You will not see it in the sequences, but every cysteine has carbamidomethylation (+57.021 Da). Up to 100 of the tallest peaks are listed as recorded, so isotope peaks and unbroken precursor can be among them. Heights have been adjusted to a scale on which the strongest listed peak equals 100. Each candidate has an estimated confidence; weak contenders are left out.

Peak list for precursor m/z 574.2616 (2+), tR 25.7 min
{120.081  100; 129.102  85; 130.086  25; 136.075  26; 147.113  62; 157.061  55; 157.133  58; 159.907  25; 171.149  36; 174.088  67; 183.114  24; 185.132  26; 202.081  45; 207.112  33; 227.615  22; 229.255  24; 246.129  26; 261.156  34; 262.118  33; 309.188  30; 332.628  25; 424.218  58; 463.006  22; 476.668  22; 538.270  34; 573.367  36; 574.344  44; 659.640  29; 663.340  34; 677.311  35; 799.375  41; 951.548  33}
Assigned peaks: 147.113 [y1 +K], 261.156 [y2 +N], 424.218 [y3 +Y], 538.270 [y4 +N], 799.375 [y6 +NF], 202.081 [b2 +NS], 129.102 [y1-H2O], 130.086 [y1-NH3], 174.088 [a2], 262.118 [int FN], 120.081 [Imm-F], 136.075 [Imm-Y]
Sequence: NSFNFNYNK
Conf.: 99%
PTMs: none
Theoretical neutral mass: 1146.5094 Da
Error: -0.7 ppm
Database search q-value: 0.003
Precursor neutral mass: 1146.509 Da

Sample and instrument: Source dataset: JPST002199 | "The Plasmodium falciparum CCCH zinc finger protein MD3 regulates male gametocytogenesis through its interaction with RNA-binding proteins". BioID proximity labelling in gametocytes, streptavidin enrichment of biotinylated proteins, then LC-MS/MS proteomics. Recorded for this sample: organism: Plasmodium falciparum. Digestion protease: trypsin. Fragmentation mode: HCD.